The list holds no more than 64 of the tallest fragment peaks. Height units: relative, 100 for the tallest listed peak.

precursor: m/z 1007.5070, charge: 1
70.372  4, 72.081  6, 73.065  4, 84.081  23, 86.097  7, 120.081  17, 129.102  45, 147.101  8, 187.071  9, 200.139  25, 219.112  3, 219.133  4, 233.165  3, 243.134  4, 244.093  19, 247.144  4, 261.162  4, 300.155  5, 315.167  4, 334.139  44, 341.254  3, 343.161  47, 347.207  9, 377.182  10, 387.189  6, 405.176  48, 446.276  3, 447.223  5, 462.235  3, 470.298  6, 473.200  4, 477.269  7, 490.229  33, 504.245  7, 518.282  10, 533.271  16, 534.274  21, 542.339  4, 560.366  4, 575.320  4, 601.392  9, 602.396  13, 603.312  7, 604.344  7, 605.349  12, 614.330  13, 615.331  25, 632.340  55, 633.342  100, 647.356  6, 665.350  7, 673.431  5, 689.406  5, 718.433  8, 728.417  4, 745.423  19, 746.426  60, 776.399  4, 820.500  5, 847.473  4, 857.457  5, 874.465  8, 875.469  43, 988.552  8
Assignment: NEVFIGESL, probability 99%
Mods: none
Mass error: +2.6 ppm
Explained intensity: 19%
From protein: NAD kinase 2, mitochondrial (NADK2, Q4G0N4)
Position in protein: 276-284
Observed mass: 1006.500 Da
Peak annotations:
70.372  4 [?], 72.081  6 [Imm-V], 73.065  4 [?], 84.081  23 [?], 86.097  7 [Imm-L/I], 120.081  17 [Imm-F], 129.102  45 [?], 147.101  8 [?], 187.071  9 [?], 200.139  25 [?], 219.112  3 [?], 219.133  4 [y2], 233.165  3 [?], 243.134  4 [?], 244.093  19 [b2], 247.144  4 [?], 261.162  4 [?], 300.155  5 [?], 315.167  4 [a3], 334.139  44 [?], 341.254  3 [?], 343.161  47 [b3], 347.207  9 [?], 377.182  10 [?], 387.189  6 [y4-H2O], 405.176  48 [?], 446.276  3 [?], 447.223  5 [?], 462.235  3 [a4], 470.298  6 [?], 473.200  4 [b4-NH3], 477.269  7 [?], 490.229  33 [b4], 504.245  7 [?], 518.282  10 [y5], 533.271  16 [?], 534.274  21 [?], 542.339  4 [?], 560.366  4 [?], 575.320  4 [a5], 601.392  9 [?], 602.396  13 [?], 603.312  7 [b5], 604.344  7 [?], 605.349  12 [?], 614.330  13 [?], 615.331  25 [?], 632.340  55 [?], 633.342  100 [?], 647.356  6 [?], 665.350  7 [y6], 673.431  5 [?], 689.406  5 [?], 718.433  8 [?], 728.417  4 [?], 745.423  19 [?], 746.426  60 [?], 776.399  4 [?], 820.500  5 [?], 847.473  4 [?], 857.457  5 [?], 874.465  8 [?], 875.469  43 [?], 988.552  8 [?]

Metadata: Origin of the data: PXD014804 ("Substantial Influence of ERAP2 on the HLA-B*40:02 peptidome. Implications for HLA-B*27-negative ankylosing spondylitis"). The biological material was derived from Homo sapiens. Recorded for this sample: strain: HMy2.C1R transfected with HLA-B*40:02; material: B lymphoblastoid cells; extract: HLA class I-bound peptides (W6/32 immunoaffinity, acid elution). Measurement was carried out with no protease digestion. Spectra were acquired by HCD fragmentation; the instrument was Q Exactive.